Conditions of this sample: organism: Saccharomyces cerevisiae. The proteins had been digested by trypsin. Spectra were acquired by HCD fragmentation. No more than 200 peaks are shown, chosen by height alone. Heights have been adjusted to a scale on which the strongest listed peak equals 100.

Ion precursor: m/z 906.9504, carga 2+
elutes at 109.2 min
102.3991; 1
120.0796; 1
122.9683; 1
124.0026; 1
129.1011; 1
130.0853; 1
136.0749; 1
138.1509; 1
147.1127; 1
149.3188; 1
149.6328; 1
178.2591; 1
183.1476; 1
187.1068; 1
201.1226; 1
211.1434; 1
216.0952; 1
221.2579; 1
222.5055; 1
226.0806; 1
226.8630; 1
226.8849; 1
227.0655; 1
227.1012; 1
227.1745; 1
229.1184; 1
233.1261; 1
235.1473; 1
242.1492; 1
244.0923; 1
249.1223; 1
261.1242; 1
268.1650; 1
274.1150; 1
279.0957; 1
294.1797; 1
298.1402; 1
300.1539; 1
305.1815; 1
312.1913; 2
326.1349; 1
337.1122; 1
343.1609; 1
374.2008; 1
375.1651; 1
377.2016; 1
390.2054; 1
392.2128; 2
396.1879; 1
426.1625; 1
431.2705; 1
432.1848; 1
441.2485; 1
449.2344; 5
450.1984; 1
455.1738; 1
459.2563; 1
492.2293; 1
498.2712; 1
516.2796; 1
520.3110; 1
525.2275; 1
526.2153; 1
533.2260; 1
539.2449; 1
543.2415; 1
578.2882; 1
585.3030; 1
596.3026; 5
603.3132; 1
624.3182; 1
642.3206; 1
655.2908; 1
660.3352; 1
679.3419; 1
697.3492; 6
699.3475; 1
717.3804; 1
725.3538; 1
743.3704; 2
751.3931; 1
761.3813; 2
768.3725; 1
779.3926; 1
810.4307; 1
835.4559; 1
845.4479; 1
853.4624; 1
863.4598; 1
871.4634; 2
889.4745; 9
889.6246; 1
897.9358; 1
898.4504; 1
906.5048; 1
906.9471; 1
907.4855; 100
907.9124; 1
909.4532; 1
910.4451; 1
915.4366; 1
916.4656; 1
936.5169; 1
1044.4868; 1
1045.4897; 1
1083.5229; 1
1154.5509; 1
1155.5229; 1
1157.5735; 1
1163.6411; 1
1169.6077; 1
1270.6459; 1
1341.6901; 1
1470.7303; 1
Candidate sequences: {"QDVEALIEFIYDTEK": "99%"}
Mods: none | Calculated mass: 1811.8829 Da | Error: +1.8 ppm | Matched intensity: 9% | Backbone bonds with an ion: 12 of 14 | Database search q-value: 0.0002 | Order not shown by the fragments: Q1-D2, T13-E14
Annotation:
120.0796 Imm-F
129.1011 y(1)-H2O
130.0853 y(1)-NH3
136.0749 Imm-Y
147.1127 y(1)
216.0952 a(2)
226.0806 b(2)-H2O
227.0655 b(2)-NH3
244.0923 b(2)
326.1349 b(3)-NH3
343.1609 b(3)
377.2016 y(3)
455.1738 b(4)-NH3
492.2293 y(4)
525.2275 b(5)-H2O
526.2153 b(5)-NH3
543.2415 b(5)
655.2908 y(5)
751.3931 b(7)-H2O
768.3725 y(6)
897.9358 prec-H2O^2
898.4504 b(8)
906.9471 prec^2
915.4366 y(7)
1044.4868 y(8)
1045.4897 y(8) isotope
1157.5735 y(9)
1270.6459 y(10)
1341.6901 y(11)
1470.7303 y(12)
Another precursor seems to contribute: YDFLIVEDEPYYFLQM[Oxidation]NPYIK [z=3] - b(2) 279.0957, b(3) 426.1625, y(4) 520.3110, b(4) 539.2449, y(7) 909.4532, y(9) 1169.6077